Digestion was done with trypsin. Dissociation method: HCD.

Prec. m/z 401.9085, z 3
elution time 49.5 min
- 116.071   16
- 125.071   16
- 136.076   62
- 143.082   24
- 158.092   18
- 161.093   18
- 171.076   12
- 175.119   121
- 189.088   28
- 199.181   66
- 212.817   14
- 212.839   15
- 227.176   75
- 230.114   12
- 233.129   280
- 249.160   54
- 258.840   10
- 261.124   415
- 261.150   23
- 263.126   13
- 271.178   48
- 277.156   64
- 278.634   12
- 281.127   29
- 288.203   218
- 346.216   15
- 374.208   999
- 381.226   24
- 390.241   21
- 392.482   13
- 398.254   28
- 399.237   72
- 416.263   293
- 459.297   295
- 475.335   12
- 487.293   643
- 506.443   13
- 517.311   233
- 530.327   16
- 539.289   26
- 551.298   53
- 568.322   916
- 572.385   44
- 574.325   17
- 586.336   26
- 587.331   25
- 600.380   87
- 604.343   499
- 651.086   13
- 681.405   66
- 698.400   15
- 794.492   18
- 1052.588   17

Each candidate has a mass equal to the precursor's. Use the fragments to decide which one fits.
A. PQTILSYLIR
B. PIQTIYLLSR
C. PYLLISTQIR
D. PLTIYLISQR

The peptide is PYLLISTQIR (C). How many b and y ions does each candidate match? 2 for A, 1 for B, 9 for C and 1 for D.

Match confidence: 99%
Assigned peaks: Y immonium = 136.08 | y1-NH3 = 158.09 | int. ST-CO = 161.09 | int. ST-H2O = 171.08 | y1 = 175.12 | int. ST = 189.09 | int. LL-CO = 199.18 | int. LL = 227.18 | int. TQ = 230.11 | a2 = 233.13 | int. YL-CO = 249.16 | b2 = 261.12 | y2-NH3 = 271.18 | int. YL = 277.16 | y2 = 288.20 | a3 = 346.22 | b3 = 374.21 | int. YLL = 390.24 | y3-H2O = 398.25 | y3-NH3 = 399.24 | y3 = 416.26 | a4 = 459.30 | b4 = 487.29 | y4 = 517.31 | a5 = 572.39 | y5-H2O = 586.34 | b5 = 600.38 | y5 = 604.34